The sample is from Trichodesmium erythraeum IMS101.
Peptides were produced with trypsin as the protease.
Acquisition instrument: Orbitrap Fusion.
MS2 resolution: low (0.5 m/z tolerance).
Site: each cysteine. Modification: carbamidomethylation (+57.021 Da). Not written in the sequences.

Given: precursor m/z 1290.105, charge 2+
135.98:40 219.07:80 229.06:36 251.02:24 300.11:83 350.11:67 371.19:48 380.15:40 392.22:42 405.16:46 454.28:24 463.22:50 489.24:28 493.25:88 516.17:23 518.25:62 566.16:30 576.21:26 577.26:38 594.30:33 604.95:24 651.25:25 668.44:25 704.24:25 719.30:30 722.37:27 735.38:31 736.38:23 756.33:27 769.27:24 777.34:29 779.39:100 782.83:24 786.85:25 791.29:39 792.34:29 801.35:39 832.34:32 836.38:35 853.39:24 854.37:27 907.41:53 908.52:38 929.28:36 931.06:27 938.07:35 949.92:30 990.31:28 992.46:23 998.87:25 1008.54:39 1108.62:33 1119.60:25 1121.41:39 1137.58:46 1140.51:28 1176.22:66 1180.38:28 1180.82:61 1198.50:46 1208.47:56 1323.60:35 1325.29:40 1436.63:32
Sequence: ANHGITGQGATEANNYIDYAIN(+0.98)ALS
Match probability: 0.90
Chemical formula: C110H167N31O41
Intensity explained: 38%
Protein match: Phycocyanin, alpha subunit (Tery_5048, Q10UW8)
Position in protein: 138-162
Protein's organism: Trichodesmium erythraeum
Neutral mass: 2578.195 Da
Order taken from the database: A1-G4, Y16-A20, N22-A23, L24-S25
Ion assignments:
219.07	y2
405.16	y4
518.25	y5
380.15	b4
493.25	b5
594.30	b6
651.25	b7
779.39	b8
836.38	b9
907.41	b10
1008.54	b11
1137.58	b12
1208.47	b13
604.95	b13^2+
1436.63	b15
576.21	b6-18
577.26	b6-17
990.31	b11-18
135.98	Imm-Y
908.52	b10 isotope